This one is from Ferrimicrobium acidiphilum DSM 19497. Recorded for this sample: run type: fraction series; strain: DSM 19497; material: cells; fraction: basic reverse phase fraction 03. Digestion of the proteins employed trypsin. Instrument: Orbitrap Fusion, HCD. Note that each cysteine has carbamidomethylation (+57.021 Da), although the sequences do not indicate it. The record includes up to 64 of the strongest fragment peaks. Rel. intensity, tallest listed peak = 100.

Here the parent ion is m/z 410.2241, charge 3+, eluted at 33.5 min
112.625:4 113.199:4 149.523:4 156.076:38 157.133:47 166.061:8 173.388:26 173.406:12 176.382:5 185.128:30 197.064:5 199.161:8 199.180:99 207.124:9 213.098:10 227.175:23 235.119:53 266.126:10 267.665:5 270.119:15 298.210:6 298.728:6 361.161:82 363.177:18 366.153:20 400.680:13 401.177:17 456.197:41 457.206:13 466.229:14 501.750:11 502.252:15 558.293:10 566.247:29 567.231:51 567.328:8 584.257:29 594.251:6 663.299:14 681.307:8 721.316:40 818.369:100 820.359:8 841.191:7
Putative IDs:
* LLALPHQWGGH 0.99
Modifications: none
Precursor mass error: -0.7 ppm
Explained intensity: 78%
Cleavages seen: 10 of 10
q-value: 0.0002
Species: Ferrimicrobium acidiphilum
Neutral mass: 1227.650 Da
Order taken from the database: none
Fragment annotation: 156.076 (y1), 157.133 (LA-CO internal), 185.128 (LA internal), 199.180 (a2), 207.124 (PH-CO internal), 213.098 (y2), 227.175 (b2), 235.119 (PH internal), 266.126 (HQ internal), 270.119 (y3), 298.210 (b3), 361.161 (y6^2), 363.177 (PHQ internal), 401.177 (y7-NH3^2), 456.197 (y4), 466.229 (y8^2), 501.750 (y9^2), 558.293 (y10^2), 567.231 (y5-NH3), 584.257 (y5), 663.299 (PHQWGG internal), 721.316 (y6), 818.369 (y7)